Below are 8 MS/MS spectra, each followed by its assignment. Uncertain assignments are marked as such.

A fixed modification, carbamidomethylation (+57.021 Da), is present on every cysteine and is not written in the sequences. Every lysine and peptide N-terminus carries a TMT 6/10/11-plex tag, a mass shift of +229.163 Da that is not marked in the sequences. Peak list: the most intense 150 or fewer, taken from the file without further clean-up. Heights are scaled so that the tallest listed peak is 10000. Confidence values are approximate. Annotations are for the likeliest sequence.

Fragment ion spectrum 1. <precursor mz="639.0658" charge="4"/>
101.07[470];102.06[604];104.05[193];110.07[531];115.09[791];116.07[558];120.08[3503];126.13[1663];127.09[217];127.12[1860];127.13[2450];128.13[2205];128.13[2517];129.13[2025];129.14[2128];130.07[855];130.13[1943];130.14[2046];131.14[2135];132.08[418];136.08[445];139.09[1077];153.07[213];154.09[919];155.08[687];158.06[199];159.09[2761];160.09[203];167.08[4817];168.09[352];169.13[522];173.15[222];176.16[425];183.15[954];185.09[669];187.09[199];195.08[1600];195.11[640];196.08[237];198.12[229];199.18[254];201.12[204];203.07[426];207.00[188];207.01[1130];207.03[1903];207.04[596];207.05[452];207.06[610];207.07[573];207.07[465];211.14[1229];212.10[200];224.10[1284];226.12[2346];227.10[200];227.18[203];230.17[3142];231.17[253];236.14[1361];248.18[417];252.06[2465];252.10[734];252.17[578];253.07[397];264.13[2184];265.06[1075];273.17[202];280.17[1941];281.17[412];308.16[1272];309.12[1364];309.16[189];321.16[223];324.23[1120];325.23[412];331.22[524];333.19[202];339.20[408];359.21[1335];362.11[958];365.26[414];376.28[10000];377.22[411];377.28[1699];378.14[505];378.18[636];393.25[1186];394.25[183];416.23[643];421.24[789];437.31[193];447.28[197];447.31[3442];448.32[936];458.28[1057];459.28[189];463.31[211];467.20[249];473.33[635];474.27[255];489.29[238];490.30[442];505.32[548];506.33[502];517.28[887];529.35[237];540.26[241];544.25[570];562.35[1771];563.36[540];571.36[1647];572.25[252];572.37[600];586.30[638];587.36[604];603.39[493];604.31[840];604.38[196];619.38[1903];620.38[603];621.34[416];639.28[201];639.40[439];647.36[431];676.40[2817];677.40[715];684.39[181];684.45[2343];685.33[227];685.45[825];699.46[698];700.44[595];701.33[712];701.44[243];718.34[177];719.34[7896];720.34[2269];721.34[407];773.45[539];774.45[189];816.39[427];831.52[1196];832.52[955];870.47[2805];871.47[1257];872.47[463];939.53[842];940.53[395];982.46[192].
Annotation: y1 376.28, y2 562.35, y3 619.38, y4 676.40, y5 773.45, b1 359.21, b2 416.23, b3 517.28, b4 604.31, b5 719.34, b6 816.39, y2-17^2 273.17, y7-98 939.53, b4-18 586.30, b5-18 701.33, b8-98 982.46, a1 331.22, a3 489.29, int. PGG 212.10, int. PLL 324.23, int. PPS[Phospho] 362.11, int. S[Phospho]PL 378.14, int. PLLL 437.31, int. PPS[Phospho]PL 572.25, int. PPS[Phospho]PLL 685.33, E immonium 102.06, W immonium 159.09, cleaved tag 230.17, reporter 126.13, reporter 127.12, reporter 127.13, reporter 128.13, reporter 128.13, reporter 129.13, reporter 129.14, reporter 130.13, reporter 130.14, reporter 131.14, W immonium isotope 160.09, cleaved tag isotope 231.17, int. PLL isotope 325.23, y1 isotope 377.28, y2 isotope 563.36, y3 isotope 620.38, y4 isotope 677.40, b5 isotope 720.34, b5 2nd isotope 721.34, y5 isotope 774.45, y7-98 isotope 940.53
Peptide call: EGTSDPPS[Phospho]PLLLPS[Phospho]PGGWK (prob. 0.99)

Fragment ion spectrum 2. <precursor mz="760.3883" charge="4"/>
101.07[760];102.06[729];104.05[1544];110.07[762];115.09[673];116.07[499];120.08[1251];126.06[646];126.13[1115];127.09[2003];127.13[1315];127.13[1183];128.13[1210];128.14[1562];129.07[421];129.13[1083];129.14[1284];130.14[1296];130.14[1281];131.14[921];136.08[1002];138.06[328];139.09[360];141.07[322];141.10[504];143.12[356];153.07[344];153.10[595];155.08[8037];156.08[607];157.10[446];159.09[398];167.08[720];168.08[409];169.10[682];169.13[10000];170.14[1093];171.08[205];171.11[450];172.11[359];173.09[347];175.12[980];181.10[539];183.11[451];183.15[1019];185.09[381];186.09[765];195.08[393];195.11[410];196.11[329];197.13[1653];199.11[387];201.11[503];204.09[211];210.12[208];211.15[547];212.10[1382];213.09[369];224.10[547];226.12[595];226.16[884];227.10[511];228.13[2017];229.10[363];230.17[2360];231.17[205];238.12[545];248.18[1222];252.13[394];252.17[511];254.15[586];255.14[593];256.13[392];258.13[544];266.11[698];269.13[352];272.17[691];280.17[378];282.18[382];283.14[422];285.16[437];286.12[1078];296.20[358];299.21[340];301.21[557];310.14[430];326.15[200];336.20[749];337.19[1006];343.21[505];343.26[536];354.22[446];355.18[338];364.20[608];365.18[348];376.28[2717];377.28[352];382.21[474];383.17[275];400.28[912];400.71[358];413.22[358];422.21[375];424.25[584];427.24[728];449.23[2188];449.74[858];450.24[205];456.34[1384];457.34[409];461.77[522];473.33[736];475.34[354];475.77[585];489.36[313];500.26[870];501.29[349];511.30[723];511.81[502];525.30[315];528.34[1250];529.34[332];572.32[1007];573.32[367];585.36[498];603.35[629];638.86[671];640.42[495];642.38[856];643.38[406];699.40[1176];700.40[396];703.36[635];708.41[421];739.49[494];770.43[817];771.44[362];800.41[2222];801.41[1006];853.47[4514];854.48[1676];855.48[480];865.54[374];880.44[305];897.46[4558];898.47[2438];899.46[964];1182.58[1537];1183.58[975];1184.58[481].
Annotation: y1 175.12, y2 272.17, y3 343.21, y3^2 172.11, y5 572.32, y6 703.36, y7 800.41, y7^2 400.71, y8 897.46, y8^2 449.23, y11 1182.58, b1 301.21, b2 400.28, b3 528.34, b4 585.36, b5 642.38, b6 699.40, b7 770.43, y2-17 255.14, y8-17 880.44, b3-17 511.30, b8-98 853.47, int. GGA 186.09, int. VGA 228.13, int. GPV 254.15, int. QGP 283.14, int. VQG 285.16, int. PGM 286.12, int. PVV 296.20, int. MPP 326.15, int. VQGP 382.21, int. PGMP 383.17, int. PVVGA 424.25, Q immonium 101.07, M immonium 104.05, cleaved tag 230.17, reporter 126.13, reporter 127.13, reporter 127.13, reporter 128.13, reporter 128.14, reporter 129.13, reporter 129.14, reporter 130.14, reporter 130.14, reporter 131.14, cleaved tag isotope 231.17, y8^2 isotope 449.74, y8^2 2nd isotope 450.24, b3 isotope 529.34, y5 isotope 573.32, b5 isotope 643.38, b6 isotope 700.40, b7 isotope 771.44, y7 isotope 801.41, b8-98 isotope 854.48, b8-98 2nd isotope 855.48, y8 isotope 898.47, y8 2nd isotope 899.46, y11 isotope 1183.58, y11 2nd isotope 1184.58
Peptide call: AVQGGGAT[Phospho]PVVGAVQGPVPGMPPMTQAPR selected as M+2 (prob. 0.90); or AVQGGGAT[Phospho]PVVGAVQ[Deamidated]GPVPGMPPMTQAPR selected as M+1 (prob. 0.10)
A deamidated peptide is hard to tell from a heavier isotope of the unmodified one.

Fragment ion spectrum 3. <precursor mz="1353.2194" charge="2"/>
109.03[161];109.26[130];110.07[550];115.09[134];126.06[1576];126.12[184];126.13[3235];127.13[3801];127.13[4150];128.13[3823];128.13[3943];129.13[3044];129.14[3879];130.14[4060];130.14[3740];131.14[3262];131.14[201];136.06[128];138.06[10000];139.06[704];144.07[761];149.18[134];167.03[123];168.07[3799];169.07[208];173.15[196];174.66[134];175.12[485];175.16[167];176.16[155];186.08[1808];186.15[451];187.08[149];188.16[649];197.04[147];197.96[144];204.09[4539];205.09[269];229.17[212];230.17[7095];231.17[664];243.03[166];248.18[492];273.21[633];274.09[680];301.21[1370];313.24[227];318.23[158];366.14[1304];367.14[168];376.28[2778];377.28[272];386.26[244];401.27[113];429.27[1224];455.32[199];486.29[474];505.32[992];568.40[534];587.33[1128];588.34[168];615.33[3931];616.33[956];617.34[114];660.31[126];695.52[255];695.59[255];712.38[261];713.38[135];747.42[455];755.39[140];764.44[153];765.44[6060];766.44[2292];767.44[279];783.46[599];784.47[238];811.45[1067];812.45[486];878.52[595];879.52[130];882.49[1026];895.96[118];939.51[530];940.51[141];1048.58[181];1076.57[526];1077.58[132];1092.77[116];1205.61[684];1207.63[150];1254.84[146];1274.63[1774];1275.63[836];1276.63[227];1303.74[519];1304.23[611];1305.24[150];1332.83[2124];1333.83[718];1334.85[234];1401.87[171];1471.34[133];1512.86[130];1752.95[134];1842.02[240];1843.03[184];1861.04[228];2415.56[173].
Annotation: y1 376.28, y2 505.32, y4 765.44, y5 878.52, y7 1332.83, b1 301.21, b2 429.27, b3 486.29, b4 615.33, b5 712.38, b6 811.45, b7 882.49, b8 939.51, b9 1076.57, b10 1205.61, y4-18 747.42, b11-98 1274.63, b14-98 1842.02, a1 273.21, a2 401.27, a4 587.33, a6 783.46, a9 1048.58, precursor-98^2 1303.74, int. PK 455.32, int. PKI 568.40, H immonium 110.07, cleaved tag 230.17, reporter 126.12, reporter 126.13, reporter 127.13, reporter 127.13, reporter 128.13, reporter 128.13, reporter 129.13, reporter 129.14, reporter 130.14, reporter 130.14, reporter 131.14, reporter 131.14, cleaved tag isotope 231.17, y1 isotope 377.28, a4 isotope 588.34, b4 isotope 616.33, b4 2nd isotope 617.34, b5 isotope 713.38, y4 isotope 766.44, y4 2nd isotope 767.44, a6 isotope 784.47, b6 isotope 812.45, y5 isotope 879.52, b8 isotope 940.51, b9 isotope 1077.58, b11-98 isotope 1275.63, b11-98 2nd isotope 1276.63, precursor-98^2 isotope 1304.23, y7 isotope 1333.83, y7 2nd isotope 1334.85, b14-98 isotope 1843.03
Peptide call: AQGEPVAGHES[Phospho]PKIPYEK selected as M+1 (prob. 0.99)

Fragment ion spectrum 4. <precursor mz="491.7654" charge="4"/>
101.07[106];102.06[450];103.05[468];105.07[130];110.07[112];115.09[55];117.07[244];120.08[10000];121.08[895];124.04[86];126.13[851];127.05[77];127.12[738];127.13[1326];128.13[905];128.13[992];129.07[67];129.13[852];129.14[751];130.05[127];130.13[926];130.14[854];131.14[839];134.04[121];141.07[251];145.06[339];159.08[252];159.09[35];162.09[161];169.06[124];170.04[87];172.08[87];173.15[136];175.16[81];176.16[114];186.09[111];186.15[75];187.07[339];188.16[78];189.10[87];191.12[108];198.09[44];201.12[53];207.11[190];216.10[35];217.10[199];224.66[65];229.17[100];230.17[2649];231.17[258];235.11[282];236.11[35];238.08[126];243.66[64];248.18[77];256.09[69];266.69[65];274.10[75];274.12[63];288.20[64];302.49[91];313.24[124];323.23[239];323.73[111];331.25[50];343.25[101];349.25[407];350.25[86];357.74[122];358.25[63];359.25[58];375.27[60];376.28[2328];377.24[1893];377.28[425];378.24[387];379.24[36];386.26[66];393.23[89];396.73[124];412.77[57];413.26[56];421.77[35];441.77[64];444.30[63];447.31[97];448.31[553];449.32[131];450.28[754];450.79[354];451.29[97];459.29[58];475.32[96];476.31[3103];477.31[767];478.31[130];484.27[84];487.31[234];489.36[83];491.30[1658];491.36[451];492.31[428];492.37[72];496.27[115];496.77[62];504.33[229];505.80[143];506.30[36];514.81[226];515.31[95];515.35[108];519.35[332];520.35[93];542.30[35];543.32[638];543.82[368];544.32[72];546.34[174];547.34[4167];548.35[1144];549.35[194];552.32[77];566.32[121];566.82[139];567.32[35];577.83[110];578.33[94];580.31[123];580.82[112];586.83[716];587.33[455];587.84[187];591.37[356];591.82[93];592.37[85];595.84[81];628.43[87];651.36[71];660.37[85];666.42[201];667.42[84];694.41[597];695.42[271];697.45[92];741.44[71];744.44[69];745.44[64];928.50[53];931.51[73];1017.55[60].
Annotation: y1 376.28, y2^2 266.69, y3^2 323.23, b1 377.24, b2 476.31, b3 547.34, b4 694.41, y2-17 515.35, y3-17 628.43, y4-98^2 357.74, y5-98^2 421.77, y6-98^2 450.28, y7-98^2 514.81, y8-98^2 543.32, y9-98^2 586.83, y10-98^2 660.37, a1 349.25, a2 448.31, a3 519.35, a4 666.42, int. SG-28 117.07, int. SG-18 127.05, int. SG 145.06, int. GE-28 159.08, int. GE-18 169.06, int. GQ 186.09, int. GE 187.07, int. FS-28 207.11, int. FS-18 217.10, int. FS 235.11, int. SGE-18 256.09, int. SGE 274.10, Q immonium 101.07, E immonium 102.06, F immonium 120.08, cleaved tag 230.17, reporter 126.13, reporter 127.12, reporter 127.13, reporter 128.13, reporter 128.13, reporter 129.13, reporter 129.14, reporter 130.13, reporter 130.14, reporter 131.14, F immonium isotope 121.08, cleaved tag isotope 231.17, int. FS isotope 236.11, y3^2 isotope 323.73, a1 isotope 350.25, y4-98^2 isotope 358.25, y1 isotope 377.28, b1 isotope 378.24, b1 2nd isotope 379.24, a2 isotope 449.32, y6-98^2 isotope 450.79, y6-98^2 2nd isotope 451.29, b2 isotope 477.31, b2 2nd isotope 478.31, y7-98^2 isotope 515.31, a3 isotope 520.35, y8-98^2 isotope 543.82, y8-98^2 2nd isotope 544.32, b3 isotope 548.35, b3 2nd isotope 549.35, y9-98^2 isotope 587.33, y9-98^2 2nd isotope 587.84, a4 isotope 667.42, b4 isotope 695.42
Peptide call: FVAFSGEGQS[Phospho]LRK (prob. 0.99)

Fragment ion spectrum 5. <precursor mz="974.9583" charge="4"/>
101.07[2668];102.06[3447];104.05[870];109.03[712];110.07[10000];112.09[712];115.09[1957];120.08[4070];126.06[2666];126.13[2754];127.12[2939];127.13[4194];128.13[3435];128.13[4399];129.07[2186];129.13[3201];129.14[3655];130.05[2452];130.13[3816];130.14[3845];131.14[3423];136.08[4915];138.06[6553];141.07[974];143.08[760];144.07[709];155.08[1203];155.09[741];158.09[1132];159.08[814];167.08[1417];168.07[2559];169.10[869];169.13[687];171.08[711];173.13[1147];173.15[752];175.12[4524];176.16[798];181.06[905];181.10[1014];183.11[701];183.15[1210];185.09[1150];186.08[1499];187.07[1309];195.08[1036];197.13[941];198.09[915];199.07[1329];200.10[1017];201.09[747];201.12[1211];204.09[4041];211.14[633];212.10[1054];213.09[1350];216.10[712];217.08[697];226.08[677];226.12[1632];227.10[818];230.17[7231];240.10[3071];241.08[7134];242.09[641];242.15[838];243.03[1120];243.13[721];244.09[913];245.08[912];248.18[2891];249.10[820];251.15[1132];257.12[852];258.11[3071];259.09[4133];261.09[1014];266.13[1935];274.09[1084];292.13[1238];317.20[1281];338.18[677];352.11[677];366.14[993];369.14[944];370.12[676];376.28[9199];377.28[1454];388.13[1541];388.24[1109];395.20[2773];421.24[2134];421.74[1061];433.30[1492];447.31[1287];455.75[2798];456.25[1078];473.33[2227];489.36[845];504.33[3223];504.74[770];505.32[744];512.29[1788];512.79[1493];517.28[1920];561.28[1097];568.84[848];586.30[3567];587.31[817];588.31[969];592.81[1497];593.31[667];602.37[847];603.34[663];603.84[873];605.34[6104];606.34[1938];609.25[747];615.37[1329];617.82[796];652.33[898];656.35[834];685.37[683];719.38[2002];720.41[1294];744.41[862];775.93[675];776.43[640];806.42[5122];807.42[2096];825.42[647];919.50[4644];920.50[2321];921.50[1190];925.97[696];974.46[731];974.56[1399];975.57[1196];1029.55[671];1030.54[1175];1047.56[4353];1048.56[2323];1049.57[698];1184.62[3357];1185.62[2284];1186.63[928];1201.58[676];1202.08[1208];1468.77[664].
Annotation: -
Peptide call: no peptide assigned

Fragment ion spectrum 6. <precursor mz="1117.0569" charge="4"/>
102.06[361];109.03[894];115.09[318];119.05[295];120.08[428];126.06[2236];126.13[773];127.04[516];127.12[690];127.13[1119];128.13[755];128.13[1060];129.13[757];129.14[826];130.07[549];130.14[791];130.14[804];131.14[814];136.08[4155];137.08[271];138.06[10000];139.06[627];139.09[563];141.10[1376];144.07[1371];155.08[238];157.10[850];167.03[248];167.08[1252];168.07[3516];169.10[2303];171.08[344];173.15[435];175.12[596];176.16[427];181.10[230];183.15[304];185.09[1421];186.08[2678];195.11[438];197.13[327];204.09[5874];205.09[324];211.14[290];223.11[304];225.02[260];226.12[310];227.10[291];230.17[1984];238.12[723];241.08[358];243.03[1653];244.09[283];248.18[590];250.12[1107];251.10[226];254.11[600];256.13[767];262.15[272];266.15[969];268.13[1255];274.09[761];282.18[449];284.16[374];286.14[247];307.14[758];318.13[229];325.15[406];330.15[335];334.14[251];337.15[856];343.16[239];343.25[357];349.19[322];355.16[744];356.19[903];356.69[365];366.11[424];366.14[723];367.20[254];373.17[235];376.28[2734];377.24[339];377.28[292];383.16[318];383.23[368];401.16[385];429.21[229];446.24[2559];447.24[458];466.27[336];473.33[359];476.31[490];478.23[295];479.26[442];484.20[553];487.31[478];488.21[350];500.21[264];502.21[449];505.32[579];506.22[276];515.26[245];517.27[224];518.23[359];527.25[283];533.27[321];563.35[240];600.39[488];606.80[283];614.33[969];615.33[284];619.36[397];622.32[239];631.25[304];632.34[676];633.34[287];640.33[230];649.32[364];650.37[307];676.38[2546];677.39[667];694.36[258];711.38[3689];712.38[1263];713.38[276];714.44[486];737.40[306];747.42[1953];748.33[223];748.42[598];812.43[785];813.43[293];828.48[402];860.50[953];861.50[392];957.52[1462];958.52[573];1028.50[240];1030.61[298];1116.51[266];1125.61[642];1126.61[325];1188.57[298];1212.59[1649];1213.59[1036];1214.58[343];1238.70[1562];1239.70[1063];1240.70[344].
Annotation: -
Peptide call: unassigned

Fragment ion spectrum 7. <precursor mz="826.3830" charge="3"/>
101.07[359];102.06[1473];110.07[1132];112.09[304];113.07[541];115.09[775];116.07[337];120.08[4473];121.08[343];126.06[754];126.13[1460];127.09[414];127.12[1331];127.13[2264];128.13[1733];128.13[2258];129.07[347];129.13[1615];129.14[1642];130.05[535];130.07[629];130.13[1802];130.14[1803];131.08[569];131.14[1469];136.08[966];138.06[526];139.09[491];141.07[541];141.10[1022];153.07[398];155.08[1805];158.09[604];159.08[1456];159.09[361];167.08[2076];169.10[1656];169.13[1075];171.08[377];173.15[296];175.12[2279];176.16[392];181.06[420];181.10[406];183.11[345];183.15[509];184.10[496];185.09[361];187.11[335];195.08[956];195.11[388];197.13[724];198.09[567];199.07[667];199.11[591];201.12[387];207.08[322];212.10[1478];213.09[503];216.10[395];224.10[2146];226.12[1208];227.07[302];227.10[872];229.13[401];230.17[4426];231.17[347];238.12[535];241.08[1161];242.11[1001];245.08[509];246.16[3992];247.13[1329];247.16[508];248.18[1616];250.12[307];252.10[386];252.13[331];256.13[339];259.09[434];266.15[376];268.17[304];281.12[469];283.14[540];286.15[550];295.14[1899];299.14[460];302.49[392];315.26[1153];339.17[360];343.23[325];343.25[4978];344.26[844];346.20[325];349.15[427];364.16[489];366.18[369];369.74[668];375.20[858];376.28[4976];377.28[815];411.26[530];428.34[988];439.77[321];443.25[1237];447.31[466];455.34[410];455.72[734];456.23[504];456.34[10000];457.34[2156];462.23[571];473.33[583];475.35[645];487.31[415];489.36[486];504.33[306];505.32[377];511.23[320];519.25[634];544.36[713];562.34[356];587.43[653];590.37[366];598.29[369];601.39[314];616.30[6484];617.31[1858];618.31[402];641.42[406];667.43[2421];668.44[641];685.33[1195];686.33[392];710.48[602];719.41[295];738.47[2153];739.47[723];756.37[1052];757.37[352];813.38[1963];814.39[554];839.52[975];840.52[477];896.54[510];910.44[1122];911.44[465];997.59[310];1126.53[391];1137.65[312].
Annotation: y1 175.12, y2 246.16, y3 375.20, y4 462.23, y5 519.25, y6 616.30, b1 343.25, b2 456.34, b4 667.43, b5 738.47, b6 839.52, b7 896.54, b8 997.59, y1-17 158.09, y2-17 229.13, y6-18 598.29, y7-98 685.33, y8-98 756.37, y9-98 813.38, y10-98 910.44, y10-98^2 455.72, b10-18 1137.65, a1 315.26, a2 428.34, a5 710.48, int. GA-28 101.07, int. PG-28 127.09, int. GA 129.07, int. TG-28 131.08, int. TG-18 141.07, int. PG 155.08, int. TG 159.08, int. GTG-18 198.09, int. PN 212.10, int. GTG 216.10, int. PGS-18 224.10, int. PGA 226.12, int. PGS 242.11, int. PNA 283.14, E immonium 102.06, R-17 immonium 112.09, F immonium 120.08, cleaved tag 230.17, reporter 126.13, reporter 127.12, reporter 127.13, reporter 128.13, reporter 128.13, reporter 129.13, reporter 129.14, reporter 130.13, reporter 130.14, reporter 131.14, F immonium isotope 121.08, cleaved tag isotope 231.17, y2 isotope 247.16, b1 isotope 344.26, y10-98^2 isotope 456.23, b2 isotope 457.34, y6 isotope 617.31, y6 2nd isotope 618.31, b4 isotope 668.44, y7-98 isotope 686.33, b5 isotope 739.47, y8-98 isotope 757.37, y9-98 isotope 814.39, b6 isotope 840.52, y10-98 isotope 911.44
Peptide call: LIPNATGTGTFS[Phospho]PGAS[Phospho]PGSEAR (prob. 0.60); or LIPNATGT[Phospho]GTFSPGAS[Phospho]PGSEAR (prob. 0.20); or LIPNATGTGT[Phospho]FSPGAS[Phospho]PGSEAR (prob. 0.15)
The peaks do not settle the modification site.

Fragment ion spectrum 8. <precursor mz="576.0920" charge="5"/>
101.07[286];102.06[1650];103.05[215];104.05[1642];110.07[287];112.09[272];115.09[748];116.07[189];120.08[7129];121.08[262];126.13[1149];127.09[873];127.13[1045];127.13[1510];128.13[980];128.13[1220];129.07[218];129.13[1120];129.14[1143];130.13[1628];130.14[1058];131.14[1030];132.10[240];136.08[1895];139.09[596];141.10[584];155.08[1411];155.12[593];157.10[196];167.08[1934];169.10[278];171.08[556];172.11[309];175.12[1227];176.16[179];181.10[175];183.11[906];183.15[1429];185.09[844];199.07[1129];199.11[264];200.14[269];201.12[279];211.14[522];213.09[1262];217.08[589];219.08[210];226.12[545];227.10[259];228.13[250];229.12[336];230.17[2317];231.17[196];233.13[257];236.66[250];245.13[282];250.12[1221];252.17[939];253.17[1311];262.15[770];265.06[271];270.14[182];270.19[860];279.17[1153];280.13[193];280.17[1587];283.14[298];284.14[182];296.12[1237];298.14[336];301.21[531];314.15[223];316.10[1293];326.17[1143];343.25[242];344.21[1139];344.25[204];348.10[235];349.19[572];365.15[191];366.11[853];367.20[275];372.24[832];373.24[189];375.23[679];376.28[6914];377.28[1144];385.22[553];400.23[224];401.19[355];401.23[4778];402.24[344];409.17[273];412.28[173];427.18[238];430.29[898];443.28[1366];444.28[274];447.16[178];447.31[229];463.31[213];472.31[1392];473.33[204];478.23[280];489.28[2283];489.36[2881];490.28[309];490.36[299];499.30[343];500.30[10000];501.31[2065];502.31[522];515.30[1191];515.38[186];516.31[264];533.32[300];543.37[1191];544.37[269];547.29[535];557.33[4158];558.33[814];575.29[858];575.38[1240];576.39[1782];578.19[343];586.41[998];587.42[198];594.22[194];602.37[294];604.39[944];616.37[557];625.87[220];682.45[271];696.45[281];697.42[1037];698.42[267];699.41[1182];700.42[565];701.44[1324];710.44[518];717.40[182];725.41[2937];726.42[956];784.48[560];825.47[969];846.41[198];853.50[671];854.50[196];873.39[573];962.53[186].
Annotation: -
Peptide call: unidentified

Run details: The sample material stems from Homo sapiens. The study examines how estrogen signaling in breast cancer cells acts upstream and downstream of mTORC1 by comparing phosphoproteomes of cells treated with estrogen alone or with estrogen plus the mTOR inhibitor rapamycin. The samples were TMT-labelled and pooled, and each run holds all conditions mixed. Instrument = Q Exactive.